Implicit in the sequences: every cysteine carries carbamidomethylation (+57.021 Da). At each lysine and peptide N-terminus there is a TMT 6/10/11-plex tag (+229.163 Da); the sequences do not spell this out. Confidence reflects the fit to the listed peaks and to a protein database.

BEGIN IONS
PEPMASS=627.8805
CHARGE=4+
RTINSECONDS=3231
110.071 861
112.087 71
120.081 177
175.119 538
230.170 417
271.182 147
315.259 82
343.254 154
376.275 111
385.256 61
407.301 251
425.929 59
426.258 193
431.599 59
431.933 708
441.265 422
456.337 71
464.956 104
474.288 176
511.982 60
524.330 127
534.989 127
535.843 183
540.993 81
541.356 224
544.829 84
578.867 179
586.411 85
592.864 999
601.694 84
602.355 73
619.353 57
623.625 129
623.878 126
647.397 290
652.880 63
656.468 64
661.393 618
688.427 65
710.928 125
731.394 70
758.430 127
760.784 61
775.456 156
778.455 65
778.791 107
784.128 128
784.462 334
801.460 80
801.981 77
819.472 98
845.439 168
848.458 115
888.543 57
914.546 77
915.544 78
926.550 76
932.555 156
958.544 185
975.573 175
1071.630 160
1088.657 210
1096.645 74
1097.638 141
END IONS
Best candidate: IIKPCNHVLSLSFPIRR (0.99)
Mods: only the fixed ones
Elemental formula: C109[13C]8H196N30[15N]2O26S
Precursor mass error: +0.0 ppm
Backbone bonds with an ion: 13 of 16
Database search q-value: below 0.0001
Observed mass: 2507.493 Da
Order not fixed by the main ion series: P4-C5, P14-R16
Ions assigned: 175.119 [y1 +R] | 541.356 [y4 +PIR] | 271.182 [y4(2+)] | 688.427 [y5 +F] | 775.456 [y6 +S] | 888.543 [y7 +L] | 975.573 [y8 +S] | 1088.657 [y9 +L] | 544.829 [y9(2+)] | 848.458 [y14(2+)] | 343.254 [b1 +I] | 456.337 [b2 +I] | 407.301 [b3(2+) +K] | 535.843 [b5(2+) +PC] | 592.864 [b6(2+) +N] | 661.393 [b7(2+) +H] | 441.265 [b7(3+)] | 710.928 [b8(2+) +V] | 474.288 [b8(3+)] | 511.982 [b9(3+) +L] | 540.993 [b10(3+) +S] | 524.330 [y4-NH3] | 758.430 [y6-NH3] | 958.544 [y8-NH3] | 1071.630 [y9-NH3] | 652.880 [b7-NH3(2+)] | 801.981 [b10-H2O(2+)] | 315.259 [a1] | 623.625 [p-NH3(4+)] | 110.071 [imm(H)] | 112.087 [imm(R-NH3)] | 120.081 [imm(F)] | 230.170 [intact tag] | 623.878 [p-NH3(4+) 13C]

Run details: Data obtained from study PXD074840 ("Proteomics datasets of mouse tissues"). Sample origin: Mus musculus. The sample: strain: C57BL/6N; sex: male and female mixed in TMT set. The enzyme used for digestion was trypsin. Instrument = Orbitrap Exploris 240; fragmentation = HCD.